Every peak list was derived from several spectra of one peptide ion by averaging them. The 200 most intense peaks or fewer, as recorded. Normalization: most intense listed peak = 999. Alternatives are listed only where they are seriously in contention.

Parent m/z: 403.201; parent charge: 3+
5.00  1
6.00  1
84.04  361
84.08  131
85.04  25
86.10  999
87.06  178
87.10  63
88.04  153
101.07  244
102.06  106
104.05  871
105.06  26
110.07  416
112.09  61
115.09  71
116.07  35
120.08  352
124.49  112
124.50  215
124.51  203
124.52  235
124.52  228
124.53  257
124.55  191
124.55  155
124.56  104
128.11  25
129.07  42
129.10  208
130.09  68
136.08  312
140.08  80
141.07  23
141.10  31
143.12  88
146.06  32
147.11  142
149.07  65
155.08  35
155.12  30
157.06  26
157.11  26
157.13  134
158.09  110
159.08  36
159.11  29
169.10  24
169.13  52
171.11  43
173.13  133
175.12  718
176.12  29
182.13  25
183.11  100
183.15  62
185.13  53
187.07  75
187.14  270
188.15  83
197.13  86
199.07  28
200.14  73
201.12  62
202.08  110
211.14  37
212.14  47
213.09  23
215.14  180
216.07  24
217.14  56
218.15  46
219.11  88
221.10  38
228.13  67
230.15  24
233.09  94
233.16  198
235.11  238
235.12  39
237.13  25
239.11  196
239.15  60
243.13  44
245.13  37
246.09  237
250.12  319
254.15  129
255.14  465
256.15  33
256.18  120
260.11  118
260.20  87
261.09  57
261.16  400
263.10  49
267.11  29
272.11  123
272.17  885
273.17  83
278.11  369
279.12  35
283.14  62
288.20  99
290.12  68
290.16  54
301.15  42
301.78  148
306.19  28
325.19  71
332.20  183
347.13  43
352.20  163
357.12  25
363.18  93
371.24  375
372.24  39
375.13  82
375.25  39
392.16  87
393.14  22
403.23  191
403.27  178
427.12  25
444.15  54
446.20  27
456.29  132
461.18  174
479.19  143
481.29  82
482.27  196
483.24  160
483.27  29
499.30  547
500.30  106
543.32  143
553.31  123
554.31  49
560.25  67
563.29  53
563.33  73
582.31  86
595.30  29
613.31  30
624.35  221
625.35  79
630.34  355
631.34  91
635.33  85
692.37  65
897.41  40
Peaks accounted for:
175.12	y1 +R
272.17	y2 +P
371.24	y3 +V
499.30	y4 +Q
630.34	y5 +M
278.11	b2 +NY
392.16	b3 +N
479.19	b4 +S
157.11	y1-H2O
158.09	y1-NH3
255.14	y2-NH3
481.29	y4-H2O
482.27	y4-NH3
613.31	y5-NH3
260.11	b2-H2O
261.09	b2-NH3
375.13	b3-NH3
461.18	b4-H2O
560.25	b5-H2O
87.06	a1
250.12	a2
283.14	int(NSV-H2O)
301.15	int(NSV)
325.19	int(QVP)
446.20	int(SVMQ)
84.04	Q-NH3 immonium
101.07	Q immonium
104.05	M immonium
112.09	R-NH3 immonium
136.08	Y immonium
105.06	M immonium isotope
176.12	y1 isotope
256.15	y2-NH3 isotope
273.17	y2 isotope
279.12	b2 isotope
372.24	y3 isotope
483.27	y4-NH3 isotope
500.30	y4 isotope
631.34	y5 isotope
Proposed peptide: NYNSVMQVPR (very strong)
Elemental formula: C51H82N16O16S
Intensity explained: 40%
Cleavages seen: 8 of 9
Source protein: Large ribosomal subunit protein uL5 (rplE, P62399)

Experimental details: Source organism: Escherichia coli. Fragmented by HCD.